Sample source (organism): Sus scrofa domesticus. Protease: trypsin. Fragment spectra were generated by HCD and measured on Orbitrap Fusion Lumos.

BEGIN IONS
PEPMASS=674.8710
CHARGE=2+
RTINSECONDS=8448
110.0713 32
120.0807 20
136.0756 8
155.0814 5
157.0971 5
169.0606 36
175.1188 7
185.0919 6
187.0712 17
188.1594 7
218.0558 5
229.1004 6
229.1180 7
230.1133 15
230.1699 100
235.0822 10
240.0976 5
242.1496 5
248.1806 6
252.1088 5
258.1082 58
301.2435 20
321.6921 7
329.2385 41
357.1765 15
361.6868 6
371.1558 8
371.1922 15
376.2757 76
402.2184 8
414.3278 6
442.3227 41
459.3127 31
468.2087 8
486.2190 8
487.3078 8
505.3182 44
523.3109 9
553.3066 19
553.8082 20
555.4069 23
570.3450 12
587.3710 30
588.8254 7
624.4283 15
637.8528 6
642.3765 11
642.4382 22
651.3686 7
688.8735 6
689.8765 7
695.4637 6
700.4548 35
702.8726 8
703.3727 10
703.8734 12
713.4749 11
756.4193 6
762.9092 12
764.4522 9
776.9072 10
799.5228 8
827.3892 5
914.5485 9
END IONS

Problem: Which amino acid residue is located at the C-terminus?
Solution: That is lysine (K).

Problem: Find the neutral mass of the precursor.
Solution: Applying (m/z − 1.00728) × 2 yields 1347.727 Da.

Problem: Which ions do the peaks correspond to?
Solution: {"376.2757": "y(1)", "523.3109": "y(2)", "651.3686": "y(3)", "764.4522": "y(4)", "187.0712": "b(2)", "258.1082": "b(3)", "371.1922": "b(4)", "486.2190": "b(5)", "459.3127": "y(2)-CH4SO", "587.3710": "y(3)-CH4SO", "700.4548": "y(4)-CH4SO", "799.5228": "y(5)-CH4SO", "914.5485": "y(6)-CH4SO", "169.0606": "b(2)-H2O", "240.0976": "b(3)-H2O", "468.2087": "b(5)-H2O", "230.1133": "a(3)", "242.1496": "int. GAL", "357.1765": "int. GALD", "230.1699": "cleaved tag"}

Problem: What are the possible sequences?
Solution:
- (+42.01)-SGALDVLQM(+15.99)K(+229.16) 0.99

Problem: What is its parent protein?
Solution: Small ribosomal subunit protein uS2 (RPSA, Q4GWZ2), residues 2 to 11; number of other genes with the same peptide: 5.

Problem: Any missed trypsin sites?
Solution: None were missed.

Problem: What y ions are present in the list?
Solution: y1, y2, y3 and y4.

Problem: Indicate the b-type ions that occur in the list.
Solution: b2, b3, b4 and b5.